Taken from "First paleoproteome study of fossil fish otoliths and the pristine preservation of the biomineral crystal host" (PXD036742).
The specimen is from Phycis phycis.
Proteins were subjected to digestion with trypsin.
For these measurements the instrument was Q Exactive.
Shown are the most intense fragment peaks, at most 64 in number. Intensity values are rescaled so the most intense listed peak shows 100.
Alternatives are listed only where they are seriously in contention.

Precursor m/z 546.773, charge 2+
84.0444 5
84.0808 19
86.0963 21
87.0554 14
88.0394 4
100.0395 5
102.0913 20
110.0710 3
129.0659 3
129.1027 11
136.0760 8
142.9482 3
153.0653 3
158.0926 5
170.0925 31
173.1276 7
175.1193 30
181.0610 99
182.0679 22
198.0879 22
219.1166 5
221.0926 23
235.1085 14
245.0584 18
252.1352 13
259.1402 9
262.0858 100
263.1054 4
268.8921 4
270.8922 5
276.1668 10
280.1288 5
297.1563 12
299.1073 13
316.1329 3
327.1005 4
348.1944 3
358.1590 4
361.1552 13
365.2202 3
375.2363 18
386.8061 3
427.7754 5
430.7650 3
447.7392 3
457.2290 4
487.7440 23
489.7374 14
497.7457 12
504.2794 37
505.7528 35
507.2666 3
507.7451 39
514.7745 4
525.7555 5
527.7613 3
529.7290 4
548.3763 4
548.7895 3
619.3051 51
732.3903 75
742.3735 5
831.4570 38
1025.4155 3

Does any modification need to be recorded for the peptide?
Yes, list oxidation on M2.

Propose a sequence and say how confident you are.
#1 NM[Oxidation]VLDEVTR 0.99

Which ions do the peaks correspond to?
262.0858: b2
732.3903: y6
619.3051: y5
831.4570: y7
504.2794: y4
175.1193: y1
198.0879: b2-CH4SO
86.0963: imm(L/I)
375.2363: y3
245.0584: b2-NH3
87.0554: a1
361.1552: b3
297.1563: b3-CH4SO
276.1668: y2
259.1402: y2-NH3
84.0444: imm(E-H2O)
158.0926: y1-NH3
457.2290: internal-VLDE
88.0394: imm(D)
358.1590: internal-LDE
514.7745: p-CH4SO(2+)

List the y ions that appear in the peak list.
y1, y2, y3, y4, y5, y6 and y7.

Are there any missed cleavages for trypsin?
None.